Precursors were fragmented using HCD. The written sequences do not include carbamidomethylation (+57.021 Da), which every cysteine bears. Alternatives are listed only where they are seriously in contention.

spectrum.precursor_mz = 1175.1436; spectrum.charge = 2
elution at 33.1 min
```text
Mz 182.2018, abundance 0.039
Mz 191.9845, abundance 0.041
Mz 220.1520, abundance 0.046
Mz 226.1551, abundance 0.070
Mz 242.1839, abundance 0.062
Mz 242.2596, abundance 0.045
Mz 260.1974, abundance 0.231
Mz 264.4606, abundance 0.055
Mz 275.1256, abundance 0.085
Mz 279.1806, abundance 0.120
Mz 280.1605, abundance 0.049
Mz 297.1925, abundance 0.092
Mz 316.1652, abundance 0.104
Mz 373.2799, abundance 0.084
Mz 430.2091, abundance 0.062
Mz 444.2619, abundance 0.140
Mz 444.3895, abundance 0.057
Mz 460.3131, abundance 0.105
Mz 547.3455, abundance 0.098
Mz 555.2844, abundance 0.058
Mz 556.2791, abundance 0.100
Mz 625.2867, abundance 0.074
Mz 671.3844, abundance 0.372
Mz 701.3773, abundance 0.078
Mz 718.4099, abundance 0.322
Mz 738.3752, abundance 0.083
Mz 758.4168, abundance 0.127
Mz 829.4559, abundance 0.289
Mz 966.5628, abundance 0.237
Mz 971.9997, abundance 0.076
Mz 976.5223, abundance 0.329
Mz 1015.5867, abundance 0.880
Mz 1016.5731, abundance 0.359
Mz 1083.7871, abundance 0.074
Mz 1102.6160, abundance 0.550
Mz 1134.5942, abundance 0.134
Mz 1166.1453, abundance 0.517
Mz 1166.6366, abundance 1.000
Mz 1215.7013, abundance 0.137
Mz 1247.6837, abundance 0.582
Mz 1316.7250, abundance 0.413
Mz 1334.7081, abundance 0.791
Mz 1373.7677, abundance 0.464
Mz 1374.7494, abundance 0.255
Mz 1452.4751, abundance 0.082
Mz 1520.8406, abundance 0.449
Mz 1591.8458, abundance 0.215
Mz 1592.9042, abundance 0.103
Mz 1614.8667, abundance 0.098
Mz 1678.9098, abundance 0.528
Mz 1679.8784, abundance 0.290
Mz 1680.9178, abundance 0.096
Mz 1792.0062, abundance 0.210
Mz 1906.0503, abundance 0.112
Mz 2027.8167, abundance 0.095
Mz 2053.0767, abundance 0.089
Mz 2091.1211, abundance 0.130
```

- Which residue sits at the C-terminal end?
  K, lysine.

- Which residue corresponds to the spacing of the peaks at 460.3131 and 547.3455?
  The gap amounts to 87.0324; the matching residue is serine (S) at residue mass 87.0320.

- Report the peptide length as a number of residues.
  Its length is 23 residues.

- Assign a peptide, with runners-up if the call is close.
  KPAFNLSAFGTLSPSLGNSSILK
P(correct): 99%

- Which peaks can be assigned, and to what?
  b2 226.1551 | y2 260.1974 | b3-18 279.1806 | b3-17 280.1605 | b3 297.1925 | int(PAF) 316.1652 | y3 373.2799 | int(PAFN) 430.2091 | b4 444.2619 | y4 460.3131 | y5 547.3455 | b6 671.3844 | y7-17 701.3773 | y7 718.4099 | b7 758.4168 | b8 829.4559 | b9 976.5223 | y10 1015.5867 | y11 1102.6160 | b11 1134.5942 | precursor-18(2+) 1166.1453 | precursor-17(2+) 1166.6366 | y12 1215.7013 | b12 1247.6837 | y13 1316.7250 | b13 1334.7081 | y14 1373.7677 | y15 1520.8406 | y16 1591.8458 | b16-17 1614.8667 | y17 1678.9098 | y18 1792.0062 | y19 1906.0503 | y20 2053.0767

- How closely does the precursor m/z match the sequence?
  -0.6 ppm, based on a calculated m/z of 1175.1443.

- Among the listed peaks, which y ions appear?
  y2, y3, y4, y5, y7, y10, y11, y12, y13, y14, y15, y16, y17, y18, y19 and y20.

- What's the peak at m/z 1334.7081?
  The ion at m/z 1334.7081 is b13, corresponding to the first 13 residues (KPAFNLSAFGTLS), charge 1+.

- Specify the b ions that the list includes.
  b2, b3, b4, b6, b7, b8, b9, b11, b12 and b13.